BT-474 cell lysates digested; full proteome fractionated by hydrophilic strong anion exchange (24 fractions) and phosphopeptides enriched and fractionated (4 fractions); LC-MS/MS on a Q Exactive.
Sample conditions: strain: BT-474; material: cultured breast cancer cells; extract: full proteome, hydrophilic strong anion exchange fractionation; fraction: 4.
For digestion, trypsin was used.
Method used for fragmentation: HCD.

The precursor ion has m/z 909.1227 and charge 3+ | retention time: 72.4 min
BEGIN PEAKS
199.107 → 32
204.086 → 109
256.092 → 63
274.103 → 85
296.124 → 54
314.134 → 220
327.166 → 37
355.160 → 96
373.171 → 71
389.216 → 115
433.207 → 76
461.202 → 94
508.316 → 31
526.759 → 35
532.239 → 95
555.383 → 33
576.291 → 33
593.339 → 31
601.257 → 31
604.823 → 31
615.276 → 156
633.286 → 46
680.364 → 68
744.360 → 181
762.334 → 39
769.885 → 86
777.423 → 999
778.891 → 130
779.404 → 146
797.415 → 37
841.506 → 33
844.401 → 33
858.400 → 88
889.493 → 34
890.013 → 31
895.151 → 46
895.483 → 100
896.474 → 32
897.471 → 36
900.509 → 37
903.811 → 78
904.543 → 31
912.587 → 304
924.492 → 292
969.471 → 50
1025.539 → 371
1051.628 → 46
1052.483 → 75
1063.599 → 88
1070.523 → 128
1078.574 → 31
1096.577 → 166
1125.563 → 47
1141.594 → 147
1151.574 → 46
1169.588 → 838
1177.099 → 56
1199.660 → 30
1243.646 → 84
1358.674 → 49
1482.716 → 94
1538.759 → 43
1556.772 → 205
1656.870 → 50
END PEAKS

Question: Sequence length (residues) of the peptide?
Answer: 25 residues.

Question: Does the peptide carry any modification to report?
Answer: Yes; carbamylation on the N-terminus.

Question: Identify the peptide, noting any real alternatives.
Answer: (+43.01)-ETVSQRPGATVPTDFATFPSSAFLR (prob. 0.99)

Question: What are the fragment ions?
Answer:
- y5, 593.339
- y7 +PS, 777.423
- y7 2+, 389.216
- y8 +F, 924.492
- y9 +T, 1025.539
- y10 +A, 1096.577
- y11 +F, 1243.646
- y12 +D, 1358.674
- y14 +PT, 1556.772
- y14 2+, 778.891
- y22 2+, 1177.099
- b2 +(+43.01)-ET, 274.103
- b3 +V, 373.171
- b6 +SQR, 744.360
- b9 +PGA, 969.471
- b10 +T, 1070.523
- b11 +V, 1169.588
- b14 +PTD, 1482.716
- y10-H2O, 1078.574
- y14-H2O, 1538.759
- y14-H2O 2+, 769.885
- b2-H2O, 256.092
- b3-H2O, 355.160
- b10-H2O 2+, 526.759
- b11-H2O, 1151.574
- b11-H2O 2+, 576.291
- a11, 1141.594
- internal PT, 199.107
- internal PTD-H2O, 296.124
- internal PTD, 314.134
- internal PGAT, 327.166
- internal TFPS, 433.207
- internal PTDF, 461.202
- internal PTDFA, 532.239
- internal PTDFAT, 633.286